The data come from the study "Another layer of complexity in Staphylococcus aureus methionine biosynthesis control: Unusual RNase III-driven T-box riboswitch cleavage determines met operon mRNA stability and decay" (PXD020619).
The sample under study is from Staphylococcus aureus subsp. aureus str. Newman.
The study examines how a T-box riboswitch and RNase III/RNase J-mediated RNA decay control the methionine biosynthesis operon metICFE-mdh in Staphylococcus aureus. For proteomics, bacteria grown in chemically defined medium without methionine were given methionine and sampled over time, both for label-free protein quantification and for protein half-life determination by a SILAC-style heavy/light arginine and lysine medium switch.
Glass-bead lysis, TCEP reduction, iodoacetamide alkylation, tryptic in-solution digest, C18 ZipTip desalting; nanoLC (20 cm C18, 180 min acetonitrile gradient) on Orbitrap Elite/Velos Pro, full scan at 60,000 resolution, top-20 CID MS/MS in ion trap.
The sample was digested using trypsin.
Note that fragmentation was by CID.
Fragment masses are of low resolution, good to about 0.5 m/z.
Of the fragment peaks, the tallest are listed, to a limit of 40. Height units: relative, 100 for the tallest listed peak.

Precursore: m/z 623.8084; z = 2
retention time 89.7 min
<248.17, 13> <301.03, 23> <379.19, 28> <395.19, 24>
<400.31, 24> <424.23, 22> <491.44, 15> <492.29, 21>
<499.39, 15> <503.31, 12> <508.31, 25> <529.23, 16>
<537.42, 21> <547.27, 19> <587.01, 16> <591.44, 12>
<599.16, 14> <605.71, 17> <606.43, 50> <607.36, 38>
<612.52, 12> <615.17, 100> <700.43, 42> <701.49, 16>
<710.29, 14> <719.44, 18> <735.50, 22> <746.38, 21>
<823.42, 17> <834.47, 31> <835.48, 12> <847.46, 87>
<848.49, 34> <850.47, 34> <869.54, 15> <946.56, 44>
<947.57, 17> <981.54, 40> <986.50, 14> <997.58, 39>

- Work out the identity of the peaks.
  [(424.23, "y3 +YNK"), (537.42, "y4 +L"), (700.43, "y5 +Y"), (847.46, "y6 +F"), (946.56, "y7 +V"), (301.03, "b3 +DGQ"), (400.31, "b4 +V"), (547.27, "b5 +F"), (710.29, "b6 +Y"), (823.42, "b7 +L"), (986.50, "b8 +Y"), (529.23, "b5-H2O"), (615.17, "precursor-H2O 2+"), (701.49, "y5 isotope"), (848.49, "y6 isotope"), (947.57, "y7 isotope")]

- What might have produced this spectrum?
    DGQVFYLYNK 99%

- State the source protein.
  Transcription-repair-coupling factor (mfd, Q99WA0), residues 827 to 836.

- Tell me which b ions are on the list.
  b3, b4, b5, b6, b7 and b8.

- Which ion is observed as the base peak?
  The annotation at m/z 615.17 is precursor-H2O 2+, which stands for the whole peptide after loss of water.